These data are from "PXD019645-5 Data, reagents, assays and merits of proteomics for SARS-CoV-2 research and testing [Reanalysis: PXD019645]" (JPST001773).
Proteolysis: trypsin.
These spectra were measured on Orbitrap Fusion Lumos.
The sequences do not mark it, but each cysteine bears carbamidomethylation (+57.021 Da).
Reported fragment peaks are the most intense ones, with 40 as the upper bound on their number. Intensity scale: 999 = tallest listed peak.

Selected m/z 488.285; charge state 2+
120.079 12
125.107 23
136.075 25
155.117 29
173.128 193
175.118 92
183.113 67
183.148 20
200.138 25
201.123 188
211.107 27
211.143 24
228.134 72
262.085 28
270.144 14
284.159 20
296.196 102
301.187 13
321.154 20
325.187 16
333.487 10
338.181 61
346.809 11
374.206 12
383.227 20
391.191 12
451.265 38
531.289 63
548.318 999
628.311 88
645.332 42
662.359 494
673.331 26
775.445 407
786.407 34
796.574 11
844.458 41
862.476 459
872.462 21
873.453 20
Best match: LSLNPIYR (confidence 99%)
Mods: none | Elemental formula: C45H74N12O12 | Theoretical neutral mass: 974.5549 Da | Cleavages seen: 7 of 7 | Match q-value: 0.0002 | Measured neutral mass: 974.555 Da | Order not shown by the fragments: none
Labelled peaks: imm. Y = 136.075 | a_2 = 173.128 | y_1 = 175.118 | b_2-18 = 183.113 | int PI-28 = 183.148 | int LN-28 = 200.138 | b_2 = 201.123 | int PI = 211.143 | int LN = 228.134 | b_3-18 = 296.196 | y_2-17 = 321.154 | int LNP = 325.187 | y_2 = 338.181 | int PIY = 374.206 | y_3 = 451.265 | y_4-17 = 531.289 | y_4 = 548.318 | y_5-17 = 645.332 | y_5 = 662.359 | y_6 = 775.445 | y_7-18 = 844.458 | y_7 = 862.476